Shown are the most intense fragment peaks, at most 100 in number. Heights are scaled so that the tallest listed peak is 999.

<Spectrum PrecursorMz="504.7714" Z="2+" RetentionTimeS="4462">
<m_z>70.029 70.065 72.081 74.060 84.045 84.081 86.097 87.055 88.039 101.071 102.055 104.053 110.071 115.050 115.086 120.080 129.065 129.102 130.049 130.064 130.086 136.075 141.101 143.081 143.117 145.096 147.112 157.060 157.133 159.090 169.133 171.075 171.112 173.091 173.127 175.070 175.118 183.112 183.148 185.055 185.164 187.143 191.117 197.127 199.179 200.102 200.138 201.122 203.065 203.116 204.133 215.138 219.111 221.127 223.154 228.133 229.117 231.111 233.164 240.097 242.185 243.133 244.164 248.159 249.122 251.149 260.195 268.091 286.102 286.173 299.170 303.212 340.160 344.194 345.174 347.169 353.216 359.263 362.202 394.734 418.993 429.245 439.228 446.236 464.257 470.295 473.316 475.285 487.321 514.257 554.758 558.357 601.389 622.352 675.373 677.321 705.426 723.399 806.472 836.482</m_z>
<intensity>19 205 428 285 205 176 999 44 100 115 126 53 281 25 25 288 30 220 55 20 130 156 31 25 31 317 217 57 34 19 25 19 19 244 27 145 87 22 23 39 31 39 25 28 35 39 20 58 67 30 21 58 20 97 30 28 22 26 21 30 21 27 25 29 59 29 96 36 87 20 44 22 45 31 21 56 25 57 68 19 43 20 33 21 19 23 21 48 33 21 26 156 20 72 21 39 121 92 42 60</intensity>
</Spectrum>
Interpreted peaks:
y1	147.112
y2	260.195
y3	359.263
y4	487.321
y4^2+	244.164
y5	558.357
y6	705.426
y6^2+	353.216
y7	806.472
b2	203.065
y1-18	129.102
y1-17	130.086
y2-18	242.185
y4-17	470.295
y7-18^2+	394.734
b2-18	185.055
b3-18	286.102
a1	88.039
a2	175.070
int AQV	299.170
int FAQ	347.169
int FAQV	446.236
imm V	72.081
imm T	74.060
imm Q-17	84.045
imm K-17	84.081
imm L/I	86.097
imm Q	101.071
imm F	120.080
Top candidate: DSTFAQVLK 99%
Elemental formula: C45H73N11O15
Monoisotopic mass: 1007.5288 Da
Matched intensity: 54%
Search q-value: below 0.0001
Protein: CCR4-NOT transcription complex subunit 9 (CNOT9, A0A671U5S4)
Organism: Sparus aurata
Observed mass: 1007.528 Da
Apparently also in the isolation window: TALTFLNTK (2+, m/z 504.79): b2 173.091, y2 248.159, b3 286.173, y3 362.202, y4 475.285, y5 622.352, y6 723.399, y7 836.482

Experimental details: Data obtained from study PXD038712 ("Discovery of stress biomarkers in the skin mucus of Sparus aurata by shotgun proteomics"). The sample was sourced from Sparus aurata. The sample: material: skin mucus; treatment: hypoxia. The sample was digested using trypsin. Acquired on Q Exactive.